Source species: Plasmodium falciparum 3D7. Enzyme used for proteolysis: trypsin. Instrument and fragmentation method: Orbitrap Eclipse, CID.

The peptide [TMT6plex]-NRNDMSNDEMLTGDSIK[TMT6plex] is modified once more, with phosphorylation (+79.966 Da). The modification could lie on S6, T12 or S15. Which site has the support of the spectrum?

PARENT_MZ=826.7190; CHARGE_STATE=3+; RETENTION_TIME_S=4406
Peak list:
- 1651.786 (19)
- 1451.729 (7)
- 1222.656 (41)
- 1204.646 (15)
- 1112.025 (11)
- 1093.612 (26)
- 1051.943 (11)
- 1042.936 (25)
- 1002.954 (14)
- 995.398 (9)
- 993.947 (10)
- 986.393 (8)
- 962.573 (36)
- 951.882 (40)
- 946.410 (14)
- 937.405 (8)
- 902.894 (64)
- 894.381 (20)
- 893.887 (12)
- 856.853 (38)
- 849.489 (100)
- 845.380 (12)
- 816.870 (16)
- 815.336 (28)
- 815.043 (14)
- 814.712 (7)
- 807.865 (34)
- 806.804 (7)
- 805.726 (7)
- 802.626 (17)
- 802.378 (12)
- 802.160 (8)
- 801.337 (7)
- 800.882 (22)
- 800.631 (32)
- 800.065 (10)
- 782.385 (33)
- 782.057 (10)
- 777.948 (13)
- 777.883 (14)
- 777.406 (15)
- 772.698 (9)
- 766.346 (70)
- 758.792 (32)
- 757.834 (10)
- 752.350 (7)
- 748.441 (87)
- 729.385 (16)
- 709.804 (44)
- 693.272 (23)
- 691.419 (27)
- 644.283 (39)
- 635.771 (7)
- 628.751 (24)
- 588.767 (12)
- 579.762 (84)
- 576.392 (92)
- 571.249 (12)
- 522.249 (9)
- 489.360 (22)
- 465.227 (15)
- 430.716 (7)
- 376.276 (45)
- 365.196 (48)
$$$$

Compatible with y6 at 849.489, y7 at 962.573 and y9 at 1222.656: S6. Not compatible: T12. Localization to S6 is in line with y3 at 576.392, y5 at 748.441 and y6 at 849.489; localization to S15 is not. It sits on S6: [TMT6plex]-NRNDMS[Phospho]NDEMLTGDSIK[TMT6plex].

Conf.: near certain, 99%
Fragment matches: y1 at 376.276; y2 at 489.360; y3 at 576.392; y4 at 691.419; y5 at 748.441; y6 at 849.489; y7 at 962.573; y8 at 1093.612; y9 at 1222.656; y11 at 1451.729; b4 at 729.385; b4^2+ at 365.196; b5^2+ at 430.716; b8^2+ at 628.751; b9^2+ at 693.272; b10^2+ at 758.792; b11^2+ at 815.336; b14^2+ at 951.882; b15^2+ at 995.398; b16^2+ at 1051.943; y9-18 at 1204.646; y13-98 at 1651.786; b6-98^2+ at 465.227; b7-98^2+ at 522.249; b8-98^2+ at 579.762; b9-98^2+ at 644.283; b10-98^2+ at 709.804; b11-98^2+ at 766.346; b12-98^2+ at 816.870; b12-18^2+ at 856.853; b13-98^2+ at 845.380; b14-98^2+ at 902.894; b15-98^2+ at 946.410; b15-18^2+ at 986.393; b16-98^2+ at 1002.954; b16-18^2+ at 1042.936